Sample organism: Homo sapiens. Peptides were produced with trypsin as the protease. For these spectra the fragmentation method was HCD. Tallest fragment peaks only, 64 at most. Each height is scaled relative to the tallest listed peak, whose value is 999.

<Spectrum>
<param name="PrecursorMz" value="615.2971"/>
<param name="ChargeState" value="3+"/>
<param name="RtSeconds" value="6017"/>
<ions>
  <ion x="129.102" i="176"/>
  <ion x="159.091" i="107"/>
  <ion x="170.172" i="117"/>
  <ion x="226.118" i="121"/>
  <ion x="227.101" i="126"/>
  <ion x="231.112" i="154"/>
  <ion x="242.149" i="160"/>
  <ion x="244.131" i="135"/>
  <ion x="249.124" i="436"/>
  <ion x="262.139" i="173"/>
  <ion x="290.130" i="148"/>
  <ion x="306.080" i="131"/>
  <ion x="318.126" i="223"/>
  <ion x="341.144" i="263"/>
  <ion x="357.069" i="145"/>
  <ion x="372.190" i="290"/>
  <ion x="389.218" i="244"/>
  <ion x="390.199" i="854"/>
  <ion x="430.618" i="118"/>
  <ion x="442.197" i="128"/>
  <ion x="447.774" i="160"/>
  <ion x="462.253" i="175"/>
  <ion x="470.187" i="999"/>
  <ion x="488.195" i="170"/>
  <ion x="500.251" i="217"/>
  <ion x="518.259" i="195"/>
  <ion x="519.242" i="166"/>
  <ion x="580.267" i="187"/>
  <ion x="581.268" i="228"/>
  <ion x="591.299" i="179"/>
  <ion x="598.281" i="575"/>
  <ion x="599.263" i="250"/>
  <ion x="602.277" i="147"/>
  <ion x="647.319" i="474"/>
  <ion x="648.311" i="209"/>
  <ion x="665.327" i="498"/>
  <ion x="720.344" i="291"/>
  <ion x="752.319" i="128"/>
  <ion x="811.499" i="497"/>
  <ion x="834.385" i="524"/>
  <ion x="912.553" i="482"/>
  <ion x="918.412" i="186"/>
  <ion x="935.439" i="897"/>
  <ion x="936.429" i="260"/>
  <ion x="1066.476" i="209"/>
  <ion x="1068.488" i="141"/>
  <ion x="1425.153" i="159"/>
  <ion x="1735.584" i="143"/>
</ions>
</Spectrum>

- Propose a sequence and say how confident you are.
  EFIQFLMTNEETVDK [firm, 99%]

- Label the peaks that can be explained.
  y2 +DK (262.139), y4 +TV (462.253), y5 +E (591.299), y6 +E (720.344), y7 +N (834.385), y8 +T (935.439), y9 +M (1066.476), b3 +EFI (390.199), b4 +Q (518.259), b5 +F (665.327), y1-H2O (129.102), y2-H2O (244.131), y8-NH3 (918.412), y10-H2O(2+) (581.268), b3-H2O (372.190), b4-H2O (500.251), b5-H2O (647.319), b5-NH3 (648.311), a2 (249.124), int(IQ) (242.149), int(FIQ) (389.218)

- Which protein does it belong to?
  Zinc finger protein 644 (ZNF644, Q9H582), residues 264 to 278.

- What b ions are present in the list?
  b3, b4 and b5.